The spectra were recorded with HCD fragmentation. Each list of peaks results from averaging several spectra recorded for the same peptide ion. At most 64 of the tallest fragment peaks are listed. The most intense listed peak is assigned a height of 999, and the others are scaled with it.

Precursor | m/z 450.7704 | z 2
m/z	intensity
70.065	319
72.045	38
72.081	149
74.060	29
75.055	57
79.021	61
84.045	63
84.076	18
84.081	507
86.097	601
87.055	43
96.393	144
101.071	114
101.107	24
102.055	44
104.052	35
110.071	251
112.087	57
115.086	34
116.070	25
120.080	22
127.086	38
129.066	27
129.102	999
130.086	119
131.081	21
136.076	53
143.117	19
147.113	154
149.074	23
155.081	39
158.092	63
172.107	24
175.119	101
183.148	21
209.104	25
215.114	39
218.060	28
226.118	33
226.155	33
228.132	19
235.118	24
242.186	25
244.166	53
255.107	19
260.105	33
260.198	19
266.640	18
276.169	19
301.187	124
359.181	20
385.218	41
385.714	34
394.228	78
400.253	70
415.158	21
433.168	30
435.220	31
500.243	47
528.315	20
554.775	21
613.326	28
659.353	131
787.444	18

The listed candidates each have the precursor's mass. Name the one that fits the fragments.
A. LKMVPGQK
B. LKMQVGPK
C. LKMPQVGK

B - LKMQVGPK. Ion matches (b and y): 6 for A, 9 for B and 6 for C.

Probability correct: 99%
Marked peaks: 70.07 P immonium; 72.08 V immonium; 84.05 Q-17 immonium; 84.08 K-17 immonium; 86.10 L/I immonium; 101.07 Q immonium; 101.11 K immonium; 104.05 M immonium; 129.10 y1-18; 130.09 y1-17; 147.11 y1; 226.16 y2-18; 242.19 b2; 244.17 y2; 301.19 y3; 385.71 y7-17^2; 394.23 y7^2; 400.25 y4; 528.32 y5; 659.35 y6; 787.44 y7